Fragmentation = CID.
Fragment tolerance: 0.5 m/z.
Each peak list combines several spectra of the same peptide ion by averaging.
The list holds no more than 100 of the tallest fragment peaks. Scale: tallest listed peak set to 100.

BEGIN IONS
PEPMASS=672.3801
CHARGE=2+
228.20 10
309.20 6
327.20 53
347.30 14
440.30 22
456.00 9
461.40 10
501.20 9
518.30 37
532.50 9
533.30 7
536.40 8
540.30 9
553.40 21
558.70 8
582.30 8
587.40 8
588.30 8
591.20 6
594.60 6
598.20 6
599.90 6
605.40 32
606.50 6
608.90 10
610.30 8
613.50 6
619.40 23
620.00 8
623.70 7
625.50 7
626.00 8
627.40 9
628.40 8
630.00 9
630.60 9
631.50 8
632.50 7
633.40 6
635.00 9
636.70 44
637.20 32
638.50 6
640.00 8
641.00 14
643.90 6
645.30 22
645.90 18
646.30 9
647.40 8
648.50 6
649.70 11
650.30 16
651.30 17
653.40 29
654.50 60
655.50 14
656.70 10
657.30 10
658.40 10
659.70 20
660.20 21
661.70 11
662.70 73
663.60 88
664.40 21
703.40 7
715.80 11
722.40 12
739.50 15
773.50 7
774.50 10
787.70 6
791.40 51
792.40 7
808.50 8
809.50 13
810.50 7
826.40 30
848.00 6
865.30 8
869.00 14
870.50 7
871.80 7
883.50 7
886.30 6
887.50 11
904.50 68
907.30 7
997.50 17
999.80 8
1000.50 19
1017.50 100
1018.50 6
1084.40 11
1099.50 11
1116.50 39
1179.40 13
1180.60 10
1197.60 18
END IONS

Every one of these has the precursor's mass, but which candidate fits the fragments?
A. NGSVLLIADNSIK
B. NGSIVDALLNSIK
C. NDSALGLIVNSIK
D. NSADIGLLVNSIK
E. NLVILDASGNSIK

NLVILDASGNSIK, choice E. The number of matched b and y ions is 7 for A, 7 for B, 8 for C, 9 for D and 19 for E.

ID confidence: near certain, 99%
Labelled peaks: 228.20 b2 | 309.20 b3-H2O | 327.20 b3 | 347.30 y3 | 440.30 b4 | 461.40 y4 | 518.30 y5 | 536.40 b5-NH3 | 553.40 b5 | 587.40 y6-H2O | 588.30 y6-NH3 | 605.40 y6 | 606.50 y6 isotope | 650.30 b6-H2O | 651.30 b6-NH3 | 663.60 parent-H2O²⁺ | 722.40 b7-NH3 | 739.50 b7 | 773.50 y8-H2O | 791.40 y8 | 792.40 y8 isotope | 808.50 b8-H2O | 809.50 b8-NH3 | 810.50 b8-NH3 isotope | 826.40 b8 | 883.50 b9 | 904.50 y9 | 997.50 b10 | 1000.50 y10-NH3 | 1017.50 y10 | 1018.50 y10 isotope | 1116.50 y11 | 1197.60 b12